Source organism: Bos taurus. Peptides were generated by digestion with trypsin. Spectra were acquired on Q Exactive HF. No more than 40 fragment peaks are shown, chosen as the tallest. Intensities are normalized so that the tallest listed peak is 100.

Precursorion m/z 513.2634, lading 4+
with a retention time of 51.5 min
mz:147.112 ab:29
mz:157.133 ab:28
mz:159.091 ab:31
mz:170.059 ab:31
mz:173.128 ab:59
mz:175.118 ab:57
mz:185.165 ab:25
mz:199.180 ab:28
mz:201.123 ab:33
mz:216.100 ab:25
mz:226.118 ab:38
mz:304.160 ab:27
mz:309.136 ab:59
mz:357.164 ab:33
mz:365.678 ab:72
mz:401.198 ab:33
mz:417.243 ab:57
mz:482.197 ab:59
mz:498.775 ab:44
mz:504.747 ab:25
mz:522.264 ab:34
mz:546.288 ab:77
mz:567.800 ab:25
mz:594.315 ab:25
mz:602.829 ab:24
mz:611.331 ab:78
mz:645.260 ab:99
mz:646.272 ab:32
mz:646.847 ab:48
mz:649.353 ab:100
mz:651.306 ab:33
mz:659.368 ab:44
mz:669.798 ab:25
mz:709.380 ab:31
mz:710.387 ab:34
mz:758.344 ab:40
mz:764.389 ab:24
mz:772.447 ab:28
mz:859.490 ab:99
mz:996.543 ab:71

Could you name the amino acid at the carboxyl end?
Arginine, i.e. R.

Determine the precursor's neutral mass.
Applying (m/z − 1.00728) × 4 yields 2049.024 Da.

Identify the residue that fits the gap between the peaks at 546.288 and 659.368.
Difference 113.080, in line with leucine or isoleucine (L/I) (residue mass 113.084).

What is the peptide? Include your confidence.
SEHQYLAPQHSLLELER - near certain

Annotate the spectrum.
int. SL-CO at 173.128, y(1) at 175.118, int. SL at 201.123, int. PQ at 226.118, y(2) at 304.160, y(3) at 417.243, b(4) at 482.197, y(8)^2 at 498.775, y(4) at 546.288, y(10)^2 at 611.331, b(5) at 645.260, y(11)^2 at 646.847, y(5) at 659.368, b(6) at 758.344, y(6) at 772.447, y(7) at 859.490, y(8) at 996.543

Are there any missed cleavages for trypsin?
There are none.

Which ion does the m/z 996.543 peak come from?
The ion observed at m/z 996.543 is y(8). It represents the last 8 residues (HSLLELER), charge 1+.